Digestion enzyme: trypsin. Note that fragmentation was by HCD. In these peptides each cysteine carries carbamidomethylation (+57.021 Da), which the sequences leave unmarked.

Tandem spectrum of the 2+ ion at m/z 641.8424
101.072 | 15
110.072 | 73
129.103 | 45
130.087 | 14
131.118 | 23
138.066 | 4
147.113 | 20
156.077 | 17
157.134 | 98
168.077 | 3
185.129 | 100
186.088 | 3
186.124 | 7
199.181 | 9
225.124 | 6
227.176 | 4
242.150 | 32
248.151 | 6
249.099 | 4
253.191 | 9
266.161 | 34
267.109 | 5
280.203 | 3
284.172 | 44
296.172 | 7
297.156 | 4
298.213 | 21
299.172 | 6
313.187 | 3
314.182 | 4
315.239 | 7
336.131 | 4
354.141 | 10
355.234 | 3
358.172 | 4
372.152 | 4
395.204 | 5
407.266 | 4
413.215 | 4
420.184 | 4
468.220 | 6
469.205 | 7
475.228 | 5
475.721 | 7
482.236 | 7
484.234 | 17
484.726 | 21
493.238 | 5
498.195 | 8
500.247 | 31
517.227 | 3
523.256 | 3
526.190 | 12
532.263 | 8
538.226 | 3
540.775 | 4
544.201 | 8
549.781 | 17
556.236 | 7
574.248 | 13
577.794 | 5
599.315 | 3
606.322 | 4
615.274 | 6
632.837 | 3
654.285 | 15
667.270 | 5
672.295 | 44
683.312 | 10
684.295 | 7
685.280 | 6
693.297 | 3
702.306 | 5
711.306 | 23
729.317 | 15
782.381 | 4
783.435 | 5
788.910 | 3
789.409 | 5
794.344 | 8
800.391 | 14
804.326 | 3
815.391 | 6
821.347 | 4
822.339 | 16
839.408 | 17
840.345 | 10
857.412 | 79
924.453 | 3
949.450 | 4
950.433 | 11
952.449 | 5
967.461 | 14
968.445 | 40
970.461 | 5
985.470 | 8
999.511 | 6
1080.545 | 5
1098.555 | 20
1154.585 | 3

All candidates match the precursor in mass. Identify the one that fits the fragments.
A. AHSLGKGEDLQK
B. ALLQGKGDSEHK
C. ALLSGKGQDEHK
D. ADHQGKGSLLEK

B fits best.

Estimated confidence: 0.99
Annotation:
| m/z | ion |
|---|---|
| 101.072 | immonium Q |
| 110.072 | immonium H |
| 129.103 | y1-H2O+ |
| 130.087 | y1-NH3+ |
| 147.113 | y1+ |
| 157.134 | a2+ |
| 185.129 | b2+ |
| 186.088 | int. QG |
| 186.124 | int. GK |
| 199.181 | int. LL-CO |
| 227.176 | int. LL |
| 242.150 | int. LQ |
| 249.099 | int. EH-H2O |
| 266.161 | y2-H2O+ |
| 267.109 | int. EH |
| 280.203 | b3-H2O+ |
| 284.172 | y2+ |
| 298.213 | b3+ |
| 299.172 | int. LQG |
| 314.182 | int. QGK |
| 336.131 | int. SEH-H2O |
| 354.141 | int. SEH |
| 355.234 | int. LLQ |
| 358.172 | int. GKGD |
| 395.204 | y3-H2O+ |
| 413.215 | y3+ |
| 482.236 | y4-H2O+ |
| 484.234 | y9-H2O++ |
| 484.726 | y9-NH3++ |
| 493.238 | y9++ |
| 500.247 | y4+ |
| 540.775 | y10-H2O++ |
| 549.781 | y10++ |
| 606.322 | y11++ |
| 615.274 | y5+ |
| 632.837 | prec-H2O++ |
| 654.285 | y6-H2O+ |
| 672.295 | y6+ |
| 782.381 | y7-H2O+ |
| 783.435 | b8+ |
| 800.391 | y7+ |
| 839.408 | y8-H2O+ |
| 857.412 | y8+ |
| 967.461 | y9-H2O+ |
| 968.445 | y9-NH3+ |
| 985.470 | y9+ |
| 999.511 | b10+ |
| 1080.545 | y10-H2O+ |
| 1098.555 | y10+ |